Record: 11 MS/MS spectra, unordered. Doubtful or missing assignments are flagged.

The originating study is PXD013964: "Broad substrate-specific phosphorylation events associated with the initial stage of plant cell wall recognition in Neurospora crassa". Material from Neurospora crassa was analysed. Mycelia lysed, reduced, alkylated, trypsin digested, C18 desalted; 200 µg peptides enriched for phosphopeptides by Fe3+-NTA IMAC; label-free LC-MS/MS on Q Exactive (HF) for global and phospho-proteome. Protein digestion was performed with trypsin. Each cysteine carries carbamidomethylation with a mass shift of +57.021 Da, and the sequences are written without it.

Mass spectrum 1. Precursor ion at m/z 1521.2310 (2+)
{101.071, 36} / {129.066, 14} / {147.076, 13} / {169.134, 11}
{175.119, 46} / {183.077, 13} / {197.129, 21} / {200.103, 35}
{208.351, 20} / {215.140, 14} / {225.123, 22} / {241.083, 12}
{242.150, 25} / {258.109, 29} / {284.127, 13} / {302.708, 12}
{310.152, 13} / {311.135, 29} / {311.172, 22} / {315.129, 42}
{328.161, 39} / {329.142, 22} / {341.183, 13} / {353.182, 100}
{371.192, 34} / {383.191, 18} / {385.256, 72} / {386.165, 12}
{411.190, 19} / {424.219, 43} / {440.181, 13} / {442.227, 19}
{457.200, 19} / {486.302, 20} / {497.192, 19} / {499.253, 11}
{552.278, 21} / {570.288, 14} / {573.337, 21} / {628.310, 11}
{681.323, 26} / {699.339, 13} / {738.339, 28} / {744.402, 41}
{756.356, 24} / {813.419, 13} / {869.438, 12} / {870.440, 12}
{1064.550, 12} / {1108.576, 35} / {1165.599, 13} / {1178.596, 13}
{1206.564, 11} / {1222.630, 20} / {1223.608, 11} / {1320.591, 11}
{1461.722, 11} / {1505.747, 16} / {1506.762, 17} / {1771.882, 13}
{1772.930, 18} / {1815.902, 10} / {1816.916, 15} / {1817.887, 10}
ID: EIQAQEGISGLPVNPWGGPPTS[Phospho]GNSTPLR with an M+2 precursor
ID confidence: strong
PTMs: phosphorylation on S22; Formula: C129H204N37O46P; Taxon: Neurospora crassa
Ion assignments:
* 101.071 = immonium Q
* 169.134 = internal PV-CO
* 175.119 = y1+
* 197.129 = internal PV
* 200.103 = internal QA
* 215.140 = a2+
* 225.123 = b2-H2O+
* 242.150 = internal IQ
* 258.109 = internal QE
* 311.172 = internal PVN
* 315.129 = internal QEG
* 328.161 = internal QAQ
* 353.182 = b3-H2O+
* 371.192 = b3+
* 385.256 = y3+
* 386.165 = internal AQEG
* 424.219 = b4-H2O+
* 442.227 = b4+
* 486.302 = y4+
* 552.278 = b5-H2O+
* 570.288 = b5+
* 573.337 = y5+
* 681.323 = b6-H2O+
* 699.339 = b6+
* 738.339 = b7-H2O+
* 744.402 = y7+
* 756.356 = b7+
* 813.419 = y8-H3PO4+
* 869.438 = b8+
* 870.440 = b8+ M+1
* 1108.576 = b11-H2O+
* 1165.599 = y12-H3PO4+
* 1206.564 = y11+
* 1222.630 = y13-H3PO4+
* 1223.608 = b12+
* 1320.591 = y13+
* 1505.747 = y15-H3PO4+
* 1506.762 = y15-H3PO4+ M+1
* 1815.902 = b18-H2O+
* 1816.916 = b18-NH3+

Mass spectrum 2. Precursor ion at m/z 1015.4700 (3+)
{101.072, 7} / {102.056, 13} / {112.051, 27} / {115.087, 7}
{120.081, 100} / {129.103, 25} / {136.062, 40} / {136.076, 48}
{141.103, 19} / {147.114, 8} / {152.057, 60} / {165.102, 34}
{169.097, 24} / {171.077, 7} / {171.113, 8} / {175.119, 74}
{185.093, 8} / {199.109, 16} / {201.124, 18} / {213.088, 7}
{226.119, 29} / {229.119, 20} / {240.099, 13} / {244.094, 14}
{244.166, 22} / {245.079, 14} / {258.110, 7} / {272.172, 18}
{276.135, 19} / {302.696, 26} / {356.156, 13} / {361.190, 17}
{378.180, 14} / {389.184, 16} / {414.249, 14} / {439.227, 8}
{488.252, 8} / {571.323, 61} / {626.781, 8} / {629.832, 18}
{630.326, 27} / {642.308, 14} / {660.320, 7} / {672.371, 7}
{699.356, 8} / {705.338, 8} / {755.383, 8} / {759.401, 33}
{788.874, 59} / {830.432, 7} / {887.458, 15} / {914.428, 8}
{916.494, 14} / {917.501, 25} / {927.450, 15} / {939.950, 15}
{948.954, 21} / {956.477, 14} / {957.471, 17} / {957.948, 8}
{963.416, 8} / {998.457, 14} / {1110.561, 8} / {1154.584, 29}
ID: NSTAANSIASQPAGYVSTAPTS[Phospho]GASTPALDR with an M+1 precursor
ID confidence: weak
Other candidates: NSTAAN[Deamidated]SIASQPAGYVSTAPTS[Phospho]GASTPALDR [very weak]; NSTAANSIASQPAGYVSTAPT[Phospho]SGASTPALDR with an M+1 precursor [very weak]
Ion assignments (top candidate):
* 101.072 = immonium Q
* 136.076 = immonium Y
* 175.119 = y1+
* 226.119 = internal PAG
* 356.156 = b4-H2O+
* 389.184 = internal PAGY
* 488.252 = internal PAGYV
* 571.323 = y5+
* 626.781 = y12++
* 672.371 = y6+
* 759.401 = y7+
* 830.432 = y8+
* 887.458 = y9+
* 914.428 = y28+++
* 956.477 = y10-H3PO4+
* 1154.584 = y12-H3PO4+

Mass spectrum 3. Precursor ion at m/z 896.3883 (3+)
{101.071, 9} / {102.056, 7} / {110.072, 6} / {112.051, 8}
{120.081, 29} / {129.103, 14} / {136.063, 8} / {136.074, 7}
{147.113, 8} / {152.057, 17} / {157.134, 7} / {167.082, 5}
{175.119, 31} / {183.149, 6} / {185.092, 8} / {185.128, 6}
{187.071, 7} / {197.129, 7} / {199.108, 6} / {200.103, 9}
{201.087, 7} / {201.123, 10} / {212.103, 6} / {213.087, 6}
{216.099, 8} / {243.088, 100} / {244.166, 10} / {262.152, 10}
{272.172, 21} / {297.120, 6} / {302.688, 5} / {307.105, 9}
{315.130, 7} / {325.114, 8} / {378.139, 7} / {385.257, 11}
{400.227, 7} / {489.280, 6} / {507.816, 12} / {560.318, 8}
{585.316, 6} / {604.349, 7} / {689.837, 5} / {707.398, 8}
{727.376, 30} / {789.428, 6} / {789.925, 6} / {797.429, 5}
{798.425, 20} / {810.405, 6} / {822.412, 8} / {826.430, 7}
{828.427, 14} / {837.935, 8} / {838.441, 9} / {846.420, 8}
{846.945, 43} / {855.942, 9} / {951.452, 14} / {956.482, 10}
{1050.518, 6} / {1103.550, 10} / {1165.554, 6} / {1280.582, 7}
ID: AQDPDTTMEGES[Phospho]QLFQTPTEQPR with an M+1 precursor
ID confidence: weak
Other candidates: AQDPDTT[Phospho]MEGESQLFQTPTEQPR with an M+1 precursor [very weak]; AQDPDT[Phospho]TMEGESQLFQTPTEQPR with an M+1 precursor [very weak]
Taxon: Neurospora crassa
Ion assignments (top candidate):
* 101.071 = immonium Q
* 102.056 = immonium E
* 120.081 = immonium F
* 175.119 = y1+
* 200.103 = b2+
* 272.172 = y2+
* 297.120 = b3-H2O+
* 315.130 = b3+
* 400.227 = y3+
* 727.376 = y6+
* 810.405 = y7-H2O+
* 828.427 = y7+
* 956.482 = y8+
* 1103.550 = y9+

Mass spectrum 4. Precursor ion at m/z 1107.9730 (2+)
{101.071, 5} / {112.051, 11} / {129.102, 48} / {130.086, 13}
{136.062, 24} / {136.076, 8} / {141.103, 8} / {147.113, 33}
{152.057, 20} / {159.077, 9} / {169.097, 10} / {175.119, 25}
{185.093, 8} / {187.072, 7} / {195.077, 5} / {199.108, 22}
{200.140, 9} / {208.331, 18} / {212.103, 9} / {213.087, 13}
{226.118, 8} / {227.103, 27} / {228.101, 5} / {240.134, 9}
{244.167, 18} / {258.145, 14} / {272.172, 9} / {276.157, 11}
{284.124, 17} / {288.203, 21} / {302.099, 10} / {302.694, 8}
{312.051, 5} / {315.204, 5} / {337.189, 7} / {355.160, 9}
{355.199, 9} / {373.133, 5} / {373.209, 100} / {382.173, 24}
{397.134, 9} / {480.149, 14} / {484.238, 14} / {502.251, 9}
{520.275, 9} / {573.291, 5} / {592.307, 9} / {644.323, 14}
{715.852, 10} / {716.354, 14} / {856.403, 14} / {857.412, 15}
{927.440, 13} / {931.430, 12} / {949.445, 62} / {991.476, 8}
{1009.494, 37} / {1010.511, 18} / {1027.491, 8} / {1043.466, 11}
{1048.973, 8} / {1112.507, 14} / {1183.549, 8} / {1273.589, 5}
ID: TGS[Phospho]AT[Phospho]PLGSVAYPGGMSGGTGTK with an M+1 precursor
ID confidence: weak
Other candidates: TGSAT[Phospho]PLGS[Phospho]VAYPGGMSGGTGTK with an M+1 precursor [very weak]; T[Phospho]GSAT[Phospho]PLGSVAYPGGMSGGTGTK with an M+1 precursor [very weak]; TGS[Phospho]ATPLGS[Phospho]VAYPGGMSGGTGTK with an M+1 precursor [very weak]
Taxon: Neurospora crassa
Ion assignments (top candidate):
* 129.102 = y1-H2O+
* 130.086 = y1-NH3+
* 136.076 = immonium Y
* 147.113 = y1+
* 159.077 = b2+
* 228.101 = b3-H3PO4+
* 480.149 = b5-H3PO4+
* 520.275 = y6+
* 931.430 = y11-H2O+
* 949.445 = y11+
* 1112.507 = y12+
* 1183.549 = y13+

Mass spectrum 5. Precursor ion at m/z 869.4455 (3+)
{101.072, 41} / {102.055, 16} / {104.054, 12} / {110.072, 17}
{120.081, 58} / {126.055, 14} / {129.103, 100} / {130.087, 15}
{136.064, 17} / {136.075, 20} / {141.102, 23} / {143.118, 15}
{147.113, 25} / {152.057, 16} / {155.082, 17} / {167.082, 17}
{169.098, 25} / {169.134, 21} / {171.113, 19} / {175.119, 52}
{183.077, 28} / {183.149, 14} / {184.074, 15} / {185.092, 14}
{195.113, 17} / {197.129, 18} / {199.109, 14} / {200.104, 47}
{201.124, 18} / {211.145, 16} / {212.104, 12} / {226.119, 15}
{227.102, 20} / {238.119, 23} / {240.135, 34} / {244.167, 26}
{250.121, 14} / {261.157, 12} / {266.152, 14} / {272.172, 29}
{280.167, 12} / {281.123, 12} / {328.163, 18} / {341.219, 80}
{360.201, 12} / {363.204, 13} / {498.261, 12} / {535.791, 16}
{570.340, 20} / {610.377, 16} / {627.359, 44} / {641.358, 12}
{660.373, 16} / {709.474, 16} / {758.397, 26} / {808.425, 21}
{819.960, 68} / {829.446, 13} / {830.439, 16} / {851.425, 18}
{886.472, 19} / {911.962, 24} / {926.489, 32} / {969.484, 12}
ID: APPPPPPAAAPRS[Phospho]VSESITPSTSRR
ID confidence: very weak
Other candidates: LPSPPPAPEIQIGP[Oxidation]TS[Phospho]PAMGPIANR with an M+2 precursor [very weak]; LPSPPPAPEIQIGPTS[Phospho]PAM[Oxidation]GPIANR with an M+2 precursor [very weak]
Ion assignments (top candidate):
* 102.055 = immonium E
* 141.102 = a2+
* 169.098 = b2+
* 175.119 = y1+
* 266.152 = b3+
* 363.204 = b4+

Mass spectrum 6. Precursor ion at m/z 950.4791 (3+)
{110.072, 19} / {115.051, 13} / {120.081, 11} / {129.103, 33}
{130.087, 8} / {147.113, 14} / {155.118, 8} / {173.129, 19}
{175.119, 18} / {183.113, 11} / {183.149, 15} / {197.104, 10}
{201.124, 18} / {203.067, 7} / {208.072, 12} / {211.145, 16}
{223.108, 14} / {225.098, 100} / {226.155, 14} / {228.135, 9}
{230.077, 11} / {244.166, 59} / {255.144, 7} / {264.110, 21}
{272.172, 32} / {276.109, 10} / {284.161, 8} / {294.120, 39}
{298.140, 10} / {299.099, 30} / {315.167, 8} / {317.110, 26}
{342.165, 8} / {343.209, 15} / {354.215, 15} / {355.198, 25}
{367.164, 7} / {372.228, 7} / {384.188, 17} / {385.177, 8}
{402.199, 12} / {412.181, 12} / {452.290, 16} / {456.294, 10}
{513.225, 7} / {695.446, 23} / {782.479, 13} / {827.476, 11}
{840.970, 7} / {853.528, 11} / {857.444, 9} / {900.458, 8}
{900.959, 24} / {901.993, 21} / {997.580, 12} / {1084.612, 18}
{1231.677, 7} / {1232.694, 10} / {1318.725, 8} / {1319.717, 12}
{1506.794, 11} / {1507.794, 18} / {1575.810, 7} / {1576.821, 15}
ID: GGDSITVNLGSSPTKS[Phospho]ENGLASPLLQPK with an M+2 precursor
ID confidence: very weak
Other candidates: GGDSITVNLGSS[Phospho]PTKSENGLASPLLQPK with an M+2 precursor [very weak]; GGDSITVNLGSSPT[Phospho]KSENGLASPLLQPK with an M+2 precursor [very weak]; GGDSITVNLGS[Phospho]SPTKSENGLASPLLQPK with an M+2 precursor [very weak]
Taxon: Neurospora crassa
Ion assignments (top candidate):
* 115.051 = b2+
* 129.103 = y1-H2O+
* 130.087 = y1-NH3+
* 147.113 = y1+
* 226.155 = y2-H2O+
* 230.077 = b3+
* 244.166 = y2+
* 299.099 = b4-H2O+
* 315.167 = internal TVN
* 317.110 = b4+
* 354.215 = y3-H2O+
* 355.198 = y3-NH3+
* 372.228 = y3+
* 412.181 = b5-H2O+
* 452.290 = internal PLLQ
* 513.225 = b6-H2O+
* 695.446 = y6+
* 782.479 = y7+
* 853.528 = y8+
* 857.444 = b9+

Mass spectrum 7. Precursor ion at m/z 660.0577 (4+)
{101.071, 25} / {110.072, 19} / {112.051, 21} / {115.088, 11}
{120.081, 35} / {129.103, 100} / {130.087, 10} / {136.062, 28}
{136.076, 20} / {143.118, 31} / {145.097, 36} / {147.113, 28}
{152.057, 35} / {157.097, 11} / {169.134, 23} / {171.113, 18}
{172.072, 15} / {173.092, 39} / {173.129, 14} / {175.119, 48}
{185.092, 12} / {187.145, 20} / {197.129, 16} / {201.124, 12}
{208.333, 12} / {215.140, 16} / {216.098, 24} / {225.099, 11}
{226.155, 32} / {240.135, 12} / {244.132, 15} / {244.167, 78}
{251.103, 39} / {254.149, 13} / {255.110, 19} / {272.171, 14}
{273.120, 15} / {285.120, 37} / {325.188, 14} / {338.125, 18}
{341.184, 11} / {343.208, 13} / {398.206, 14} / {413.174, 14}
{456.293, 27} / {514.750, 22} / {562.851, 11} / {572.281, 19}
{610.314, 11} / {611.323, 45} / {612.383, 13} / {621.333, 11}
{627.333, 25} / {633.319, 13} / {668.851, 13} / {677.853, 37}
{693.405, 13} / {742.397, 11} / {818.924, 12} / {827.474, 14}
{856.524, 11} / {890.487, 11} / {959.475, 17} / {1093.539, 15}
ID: no confident match

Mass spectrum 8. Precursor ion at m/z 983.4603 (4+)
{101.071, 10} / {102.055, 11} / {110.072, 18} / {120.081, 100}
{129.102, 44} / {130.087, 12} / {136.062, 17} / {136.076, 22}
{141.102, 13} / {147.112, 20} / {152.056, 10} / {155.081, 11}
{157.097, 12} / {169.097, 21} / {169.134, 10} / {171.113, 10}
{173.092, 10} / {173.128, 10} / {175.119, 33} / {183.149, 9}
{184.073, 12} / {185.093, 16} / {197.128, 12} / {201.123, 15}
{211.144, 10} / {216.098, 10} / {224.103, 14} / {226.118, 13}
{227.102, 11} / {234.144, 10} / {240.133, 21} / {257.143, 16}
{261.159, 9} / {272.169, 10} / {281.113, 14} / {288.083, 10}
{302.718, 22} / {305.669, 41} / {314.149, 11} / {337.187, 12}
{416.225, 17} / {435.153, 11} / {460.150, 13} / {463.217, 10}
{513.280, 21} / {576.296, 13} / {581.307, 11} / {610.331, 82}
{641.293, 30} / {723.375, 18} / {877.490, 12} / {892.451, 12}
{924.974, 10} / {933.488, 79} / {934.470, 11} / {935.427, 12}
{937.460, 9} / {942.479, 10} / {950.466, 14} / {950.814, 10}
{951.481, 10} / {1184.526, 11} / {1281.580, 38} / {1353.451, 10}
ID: EKT[Phospho]PPPEDAAVNPLHQTLAYDATTPFS[Phospho]PGLPPPSGR with an M+2 precursor
ID confidence: very weak
Other candidates: EKT[Phospho]PPPEDAAVNPLHQTLAYDATT[Phospho]PFSPGLPPPSGR with an M+2 precursor [very weak]; EKT[Phospho]PPPEDAAVNPLHQT[Phospho]LAYDATTPFSPGLPPPSGR with an M+2 precursor [very weak]; EKT[Phospho]PPPEDAAVNPLHQTLAYDAT[Phospho]TPFSPGLPPPSGR with an M+2 precursor [very weak]
Ion assignments (top candidate):
* 101.071 = immonium Q
* 102.055 = a1+
* 110.072 = immonium H
* 120.081 = immonium F
* 136.076 = immonium Y
* 175.119 = y1+
* 240.133 = b2-H2O+
* 257.143 = y5++
* 305.669 = y6++
* 416.225 = y4+
* 463.217 = internal LAYD
* 513.280 = y5+
* 610.331 = y6+
* 877.490 = y9+

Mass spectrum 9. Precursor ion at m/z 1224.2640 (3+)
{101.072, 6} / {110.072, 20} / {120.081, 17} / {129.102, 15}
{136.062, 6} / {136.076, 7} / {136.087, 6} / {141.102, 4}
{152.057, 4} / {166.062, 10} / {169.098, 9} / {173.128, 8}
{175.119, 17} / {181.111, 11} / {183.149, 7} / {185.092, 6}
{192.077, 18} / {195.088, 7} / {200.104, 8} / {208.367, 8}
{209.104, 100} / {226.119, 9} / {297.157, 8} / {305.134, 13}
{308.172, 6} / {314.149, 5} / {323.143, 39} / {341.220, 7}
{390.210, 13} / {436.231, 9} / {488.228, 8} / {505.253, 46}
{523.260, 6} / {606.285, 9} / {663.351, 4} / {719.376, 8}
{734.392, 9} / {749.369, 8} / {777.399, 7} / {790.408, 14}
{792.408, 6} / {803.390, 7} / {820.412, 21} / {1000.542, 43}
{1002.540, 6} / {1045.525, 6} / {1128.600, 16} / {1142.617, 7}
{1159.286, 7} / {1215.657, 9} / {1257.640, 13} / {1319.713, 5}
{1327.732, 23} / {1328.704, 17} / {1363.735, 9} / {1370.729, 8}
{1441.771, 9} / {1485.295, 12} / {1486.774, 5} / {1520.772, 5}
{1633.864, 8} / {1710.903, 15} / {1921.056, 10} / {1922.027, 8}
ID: AHNLS[Phospho]PFAPQPSRVS[Phospho]PLPTAALEQPIALSETGGR with an M+1 precursor
ID confidence: moderate
Other candidates: AHNLS[Phospho]PFAPQPS[Phospho]RVSPLPTAALEQPIALSETGGR with an M+1 precursor [very weak]
Taxon: Neurospora crassa
Ion assignments (top candidate):
* 101.072 = immonium Q
* 110.072 = immonium H
* 120.081 = immonium F
* 141.102 = internal AP-CO
* 169.098 = internal AP
* 175.119 = y1+
* 181.111 = a2+
* 185.092 = internal PS
* 209.104 = b2+
* 226.119 = internal PQ
* 297.157 = internal APQ
* 305.134 = b3-H2O+
* 323.143 = b3+
* 390.210 = y4+
* 436.231 = b4+
* 505.253 = b5-H3PO4+
* 523.260 = b10-H3PO4++
* 606.285 = y6+
* 719.376 = y7+
* 749.369 = b7-H3PO4+
* 790.408 = y8+
* 820.412 = b8-H3PO4+
* 1000.542 = y10+
* 1045.525 = b10-H3PO4+
* 1128.600 = y11+
* 1257.640 = y12+
* 1327.732 = y26-H3PO4++
* 1370.729 = y13+
* 1441.771 = y14+
* 1485.295 = y29-H3PO4++
* 1710.903 = y17+
* 1921.056 = y19+

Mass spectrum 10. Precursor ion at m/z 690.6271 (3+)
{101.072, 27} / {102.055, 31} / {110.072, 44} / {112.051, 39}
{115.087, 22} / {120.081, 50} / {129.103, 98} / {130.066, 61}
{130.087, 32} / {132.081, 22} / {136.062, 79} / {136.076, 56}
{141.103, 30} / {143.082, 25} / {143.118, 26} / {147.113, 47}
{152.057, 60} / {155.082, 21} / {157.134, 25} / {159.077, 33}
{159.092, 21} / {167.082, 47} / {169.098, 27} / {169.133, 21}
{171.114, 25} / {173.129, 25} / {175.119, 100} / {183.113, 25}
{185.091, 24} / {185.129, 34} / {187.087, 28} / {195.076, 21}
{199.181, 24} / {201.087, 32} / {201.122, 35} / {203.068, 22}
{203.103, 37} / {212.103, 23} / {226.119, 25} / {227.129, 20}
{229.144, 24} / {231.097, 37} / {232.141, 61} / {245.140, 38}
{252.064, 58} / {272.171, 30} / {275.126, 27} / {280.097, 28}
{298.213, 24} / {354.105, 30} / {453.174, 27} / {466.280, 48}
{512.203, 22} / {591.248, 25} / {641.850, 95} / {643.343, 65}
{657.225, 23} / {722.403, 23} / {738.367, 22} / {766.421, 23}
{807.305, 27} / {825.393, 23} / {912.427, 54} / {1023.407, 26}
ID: NSSMDSAIS[Phospho]AISSSSNTTTK with an M+1 precursor
ID confidence: very weak
Other candidates: N[Deamidated]SS[Phospho]MDSAISAISSSSNTTTK [very weak]; NS[Phospho]SMDSAISAISSSSNTTTK with an M+1 precursor [very weak]; NSS[Phospho]MDSAISAISSSSNTTTK with an M+1 precursor [very weak]
Ion assignments (top candidate):
* 129.103 = y1-H2O+
* 130.087 = y1-NH3+
* 147.113 = y1+
* 738.367 = y7+
* 825.393 = y8+
* 912.427 = y9+

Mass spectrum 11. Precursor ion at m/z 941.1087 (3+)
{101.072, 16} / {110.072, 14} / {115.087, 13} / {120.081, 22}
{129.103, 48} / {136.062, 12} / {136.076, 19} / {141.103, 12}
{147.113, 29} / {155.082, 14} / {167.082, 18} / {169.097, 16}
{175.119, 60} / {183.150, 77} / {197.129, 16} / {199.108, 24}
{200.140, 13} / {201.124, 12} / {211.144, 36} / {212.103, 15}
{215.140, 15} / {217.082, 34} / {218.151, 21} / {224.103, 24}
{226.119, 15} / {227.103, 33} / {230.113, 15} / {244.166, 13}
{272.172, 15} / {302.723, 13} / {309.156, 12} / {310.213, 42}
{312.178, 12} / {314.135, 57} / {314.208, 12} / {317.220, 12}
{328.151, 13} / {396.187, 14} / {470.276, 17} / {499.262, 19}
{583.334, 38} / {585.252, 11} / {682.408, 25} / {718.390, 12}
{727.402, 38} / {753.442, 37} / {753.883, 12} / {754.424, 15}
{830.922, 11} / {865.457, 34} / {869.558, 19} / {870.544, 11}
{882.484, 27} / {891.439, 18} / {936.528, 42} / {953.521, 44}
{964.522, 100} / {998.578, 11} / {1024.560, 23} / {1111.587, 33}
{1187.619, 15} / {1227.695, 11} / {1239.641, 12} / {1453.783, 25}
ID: MN[Deamidated]GFNARVFS[Phospho]QAVGYTPHHKEPPR
ID confidence: very weak
Other candidates: AETRSFKGNM[Oxidation]FCHHQSPGTAIETAK [very weak]; MNGFNARVFSQAVGYT[Phospho]PHHKEPPR with an M+1 precursor [very weak]
Ion assignments (top candidate):
* 101.072 = immonium Q
* 110.072 = immonium H
* 120.081 = immonium F
* 136.076 = immonium Y
* 175.119 = y1+
* 272.172 = y2+
* 499.262 = y8++
* 882.484 = y7-H2O+